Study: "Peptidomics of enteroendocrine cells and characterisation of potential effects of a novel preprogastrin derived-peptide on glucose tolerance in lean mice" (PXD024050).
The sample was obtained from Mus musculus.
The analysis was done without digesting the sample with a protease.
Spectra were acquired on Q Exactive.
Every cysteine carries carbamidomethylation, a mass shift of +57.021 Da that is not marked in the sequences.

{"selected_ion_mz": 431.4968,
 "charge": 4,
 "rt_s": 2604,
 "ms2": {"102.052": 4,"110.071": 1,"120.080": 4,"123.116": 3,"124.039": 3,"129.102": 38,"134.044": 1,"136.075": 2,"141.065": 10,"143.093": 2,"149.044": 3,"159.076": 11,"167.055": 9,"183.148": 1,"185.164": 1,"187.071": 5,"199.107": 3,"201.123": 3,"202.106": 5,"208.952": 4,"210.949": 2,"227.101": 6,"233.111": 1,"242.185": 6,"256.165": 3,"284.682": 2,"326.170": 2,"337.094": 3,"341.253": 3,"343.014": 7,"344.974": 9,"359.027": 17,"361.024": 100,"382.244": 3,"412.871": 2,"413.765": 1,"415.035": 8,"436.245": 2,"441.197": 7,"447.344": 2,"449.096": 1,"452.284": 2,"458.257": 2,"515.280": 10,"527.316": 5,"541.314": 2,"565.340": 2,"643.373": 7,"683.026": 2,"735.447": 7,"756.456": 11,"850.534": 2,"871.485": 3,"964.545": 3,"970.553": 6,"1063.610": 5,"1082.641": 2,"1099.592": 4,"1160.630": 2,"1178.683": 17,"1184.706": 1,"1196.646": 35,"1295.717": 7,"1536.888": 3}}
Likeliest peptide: GEIKVPEVDIKGPKVD - 99%
Modifications: none; Molecular formula: C77H131N19O25; Calculated monoisotopic mass: 1721.9564 Da; Backbone bonds with an ion: 12 of 15; Residues whose order the peaks leave open: G1-E2, I3-K4, P13-K14
Peak identities:
* 134.044 = y1
* 159.076 = a2
* 187.071 = b2
* 233.111 = y2
* 326.170 = int VPE
* 341.253 = int IKV
* 382.244 = int GPKV
* 436.245 = y8 2+
* 441.197 = int PEVD
* 458.257 = y4
* 515.280 = y5
* 527.316 = b5
* 643.373 = y6
* 756.456 = y7
* 871.485 = y8
* 970.553 = y9
* 1099.592 = y10
* 1196.646 = y11
* 1295.717 = y12
* 1536.888 = y14